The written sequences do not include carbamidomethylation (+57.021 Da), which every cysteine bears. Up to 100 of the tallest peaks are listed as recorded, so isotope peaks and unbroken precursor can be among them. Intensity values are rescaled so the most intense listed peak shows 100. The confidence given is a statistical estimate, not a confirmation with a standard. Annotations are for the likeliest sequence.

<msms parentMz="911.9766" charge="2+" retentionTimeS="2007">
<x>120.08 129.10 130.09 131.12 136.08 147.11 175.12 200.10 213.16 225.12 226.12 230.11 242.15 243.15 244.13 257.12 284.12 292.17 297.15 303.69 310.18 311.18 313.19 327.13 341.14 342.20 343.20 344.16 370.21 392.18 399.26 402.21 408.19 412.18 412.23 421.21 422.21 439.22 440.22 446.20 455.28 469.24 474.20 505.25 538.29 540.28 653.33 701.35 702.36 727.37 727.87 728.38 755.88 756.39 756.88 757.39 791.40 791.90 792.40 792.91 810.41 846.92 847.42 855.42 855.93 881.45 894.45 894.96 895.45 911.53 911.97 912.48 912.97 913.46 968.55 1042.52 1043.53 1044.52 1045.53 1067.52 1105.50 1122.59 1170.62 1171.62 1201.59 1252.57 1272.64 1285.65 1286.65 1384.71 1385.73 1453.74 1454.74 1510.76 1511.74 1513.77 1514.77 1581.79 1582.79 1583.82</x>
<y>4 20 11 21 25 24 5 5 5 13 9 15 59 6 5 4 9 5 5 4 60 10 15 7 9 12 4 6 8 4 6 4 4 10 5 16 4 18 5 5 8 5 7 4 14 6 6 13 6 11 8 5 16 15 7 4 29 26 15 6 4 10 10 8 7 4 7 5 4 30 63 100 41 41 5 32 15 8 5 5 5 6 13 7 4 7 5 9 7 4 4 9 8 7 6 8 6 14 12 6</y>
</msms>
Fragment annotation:
- y(1)+, 147.11
- y(2)+, 310.18
- y(3)+, 439.22
- y(5)+, 701.35
- y(8)+, 1042.52
- y(9)+, 1170.62
- y(12)+, 1453.74
- y(12)++, 727.37
- y(13)+, 1510.76
- y(13)++, 755.88
- y(14)+, 1581.79
- y(14)++, 791.40
- y(15)++, 855.42
- b(2)+, 242.15
- b(3)+, 313.19
- b(4)+, 370.21
- b(11)+, 1122.59
- b(12)+, 1285.65
- b(13)+, 1384.71
- b(14)+, 1513.77
- y(1)-H2O+, 129.10
- y(1)-NH3+, 130.09
- y(2)-H2O+, 292.17
- y(3)-H2O+, 421.21
- y(15)-NH3++, 846.92
- b(2)-NH3+, 225.12
- precursor++, 911.97
- QA internal, 200.10
- AGP internal, 226.12
- DK internal, 244.13
- QAG internal, 257.12
- PAD internal, 284.12
- AGPA internal, 297.15
- GPAD internal, 341.14
- YVE internal, 392.18
- PMIY internal, 505.25
- immonium Y, 136.08
- b(2)+ isotope, 243.15
- y(2)+ isotope, 311.18
- y(3)-H2O+ isotope, 422.21
- y(3)+ isotope, 440.22
- y(5)+ isotope, 702.36
- y(12)++ isotope, 727.87
- y(12)++ 2nd isotope, 728.38
- y(13)++ isotope, 756.39
- y(13)++ 2nd isotope, 756.88
- y(13)++ 3rd isotope, 757.39
- y(14)++ isotope, 791.90
- y(14)++ 2nd isotope, 792.40
- y(14)++ 3rd isotope, 792.91
- y(15)-NH3++ isotope, 847.42
- y(15)++ isotope, 855.93
- precursor++ isotope, 912.48
- y(8)+ isotope, 1043.53
- y(8)+ 2nd isotope, 1044.52
- y(8)+ 3rd isotope, 1045.53
- y(9)+ isotope, 1171.62
- b(12)+ isotope, 1286.65
- y(12)+ isotope, 1454.74
- b(14)+ isotope, 1514.77
- y(14)+ isotope, 1582.79
Rank 1: IQAGPADKPMIYVEYK (almost certain)
PTMs: none; Molecular formula: C84H131N19O24S; Calculated monoisotopic mass: 1821.9335 Da; Precursor mass error: +2.8 ppm; Matched intensity: 72%; Observed mass: 1821.939 Da; Stretches of unproven order: P5-D7, P9-I11

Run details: The sample was sourced from Arabidopsis thaliana. Recorded for this sample: material: anthers; time: flower stage 12-15; genotype: wild type; extract: anti-FLAG immunoprecipitation. Enzyme: trypsin. Acquired on LTQ with HCD.